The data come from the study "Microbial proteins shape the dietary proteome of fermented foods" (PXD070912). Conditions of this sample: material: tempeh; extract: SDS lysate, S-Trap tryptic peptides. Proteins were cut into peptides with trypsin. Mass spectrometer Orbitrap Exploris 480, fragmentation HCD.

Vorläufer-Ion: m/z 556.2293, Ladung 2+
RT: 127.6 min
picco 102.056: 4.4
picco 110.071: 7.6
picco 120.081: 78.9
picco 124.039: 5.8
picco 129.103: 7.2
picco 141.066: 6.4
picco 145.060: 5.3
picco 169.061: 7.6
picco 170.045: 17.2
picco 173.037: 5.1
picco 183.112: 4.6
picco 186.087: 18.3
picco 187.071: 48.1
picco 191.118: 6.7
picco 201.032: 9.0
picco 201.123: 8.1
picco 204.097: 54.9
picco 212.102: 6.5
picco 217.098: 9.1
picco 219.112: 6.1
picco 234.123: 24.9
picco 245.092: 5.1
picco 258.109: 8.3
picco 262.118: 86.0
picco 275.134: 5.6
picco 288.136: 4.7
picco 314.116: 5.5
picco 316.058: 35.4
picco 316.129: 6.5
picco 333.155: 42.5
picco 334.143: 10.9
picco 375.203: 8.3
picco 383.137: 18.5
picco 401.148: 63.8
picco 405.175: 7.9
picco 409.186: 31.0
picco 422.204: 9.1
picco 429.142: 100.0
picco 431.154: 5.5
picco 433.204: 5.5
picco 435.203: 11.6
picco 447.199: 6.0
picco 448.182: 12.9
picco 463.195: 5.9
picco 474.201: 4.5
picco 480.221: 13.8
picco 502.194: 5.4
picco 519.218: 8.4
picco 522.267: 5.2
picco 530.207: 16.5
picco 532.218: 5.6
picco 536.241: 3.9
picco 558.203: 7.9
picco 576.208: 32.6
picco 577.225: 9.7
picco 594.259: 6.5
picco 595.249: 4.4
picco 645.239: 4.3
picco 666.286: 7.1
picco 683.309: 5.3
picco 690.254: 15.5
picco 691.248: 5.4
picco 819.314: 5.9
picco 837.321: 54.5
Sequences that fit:
- C[Pyro-carbamidomethyl]GDLFNFANA (prob. 75%)
Assigned peaks:
m/z 204.097: y2+
m/z 275.134: y3+
m/z 422.204: y4+
m/z 536.241: y5+
m/z 683.309: y6+
m/z 201.032: b2+
m/z 316.058: b3+
m/z 429.142: b4+
m/z 576.208: b5+
m/z 690.254: b6+
m/z 837.321: b7+
m/z 186.087: y2-H2O+
m/z 187.071: y2-NH3+
m/z 258.109: y3-NH3+
m/z 405.175: y4-NH3+
m/z 519.218: y5-NH3+
m/z 666.286: y6-NH3+
m/z 558.203: b5-H2O+
m/z 819.314: b7-H2O+
m/z 173.037: a2+
m/z 401.148: a4+
m/z 191.118: int FA-CO
m/z 219.112: int FA
m/z 234.123: int FN-CO
m/z 262.118: int FN
m/z 333.155: int NFA
m/z 375.203: int LFN
m/z 409.186: int FNF
m/z 433.204: int GDLF
m/z 447.199: int NFAN
m/z 480.221: int FNFA
m/z 522.267: int LFNF
m/z 120.081: imm(F)